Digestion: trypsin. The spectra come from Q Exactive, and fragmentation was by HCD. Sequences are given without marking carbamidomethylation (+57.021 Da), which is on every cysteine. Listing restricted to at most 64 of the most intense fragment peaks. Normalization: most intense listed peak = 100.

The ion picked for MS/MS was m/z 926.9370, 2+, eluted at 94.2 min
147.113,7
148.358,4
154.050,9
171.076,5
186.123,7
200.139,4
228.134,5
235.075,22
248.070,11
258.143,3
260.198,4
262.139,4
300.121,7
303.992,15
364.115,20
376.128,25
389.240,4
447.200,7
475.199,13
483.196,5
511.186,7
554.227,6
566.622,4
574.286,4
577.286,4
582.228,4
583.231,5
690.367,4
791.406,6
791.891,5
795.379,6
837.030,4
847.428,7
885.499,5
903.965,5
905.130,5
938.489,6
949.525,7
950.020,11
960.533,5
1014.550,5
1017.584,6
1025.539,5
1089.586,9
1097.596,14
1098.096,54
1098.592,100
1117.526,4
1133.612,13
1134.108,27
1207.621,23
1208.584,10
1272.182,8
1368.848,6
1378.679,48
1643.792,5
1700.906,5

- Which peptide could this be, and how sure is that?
  SCQVPDLDFTISLDDK, 99%

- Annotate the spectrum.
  {"147.113": "y1 +K", "262.139": "y2 +D", "577.286": "y5 +SLD", "690.367": "y6 +I", "791.406": "y7 +T", "938.489": "y8 +F", "1378.679": "y12", "248.070": "b2 +SC", "376.128": "b3 +Q", "475.199": "b4 +V", "447.200": "a4"}

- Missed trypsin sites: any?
  No, none.